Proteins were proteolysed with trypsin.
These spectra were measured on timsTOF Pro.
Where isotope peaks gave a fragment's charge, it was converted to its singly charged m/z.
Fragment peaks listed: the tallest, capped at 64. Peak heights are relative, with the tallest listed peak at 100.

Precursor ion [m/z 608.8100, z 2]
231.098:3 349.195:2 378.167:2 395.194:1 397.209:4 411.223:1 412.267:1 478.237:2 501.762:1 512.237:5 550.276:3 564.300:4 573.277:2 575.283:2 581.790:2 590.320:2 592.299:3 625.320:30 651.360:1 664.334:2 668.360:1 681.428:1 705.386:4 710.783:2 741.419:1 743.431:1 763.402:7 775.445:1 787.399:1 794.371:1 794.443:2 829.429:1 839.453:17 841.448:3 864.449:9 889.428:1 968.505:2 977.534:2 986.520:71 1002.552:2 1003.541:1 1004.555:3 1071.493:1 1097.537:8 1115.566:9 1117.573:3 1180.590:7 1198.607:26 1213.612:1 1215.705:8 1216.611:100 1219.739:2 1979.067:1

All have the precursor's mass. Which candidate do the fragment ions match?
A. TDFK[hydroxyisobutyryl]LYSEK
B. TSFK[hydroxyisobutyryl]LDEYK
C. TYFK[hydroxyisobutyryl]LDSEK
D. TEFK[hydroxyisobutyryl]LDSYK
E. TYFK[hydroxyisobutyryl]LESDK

Candidate D: TEFK[hydroxyisobutyryl]LDSYK. Matched b and y ions by option: 1 for A, 1 for B, 1 for C, 10 for D and 2 for E.

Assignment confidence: 90%
Peak annotations: 397.21 is y3, 512.24 is y4, 625.32 is y5, 839.45 is y6, 986.52 is y7, 1115.57 is y8, 231.10 is b2, 378.17 is b3, 592.30 is b4, 705.39 is b5, 411.22 is y6-H2O++, 968.51 is y7-H2O, 889.43 is b7-H2O, 564.30 is a4, 1216.61 is p, 590.32 is int. FK[hydroxyisobutyryl]LD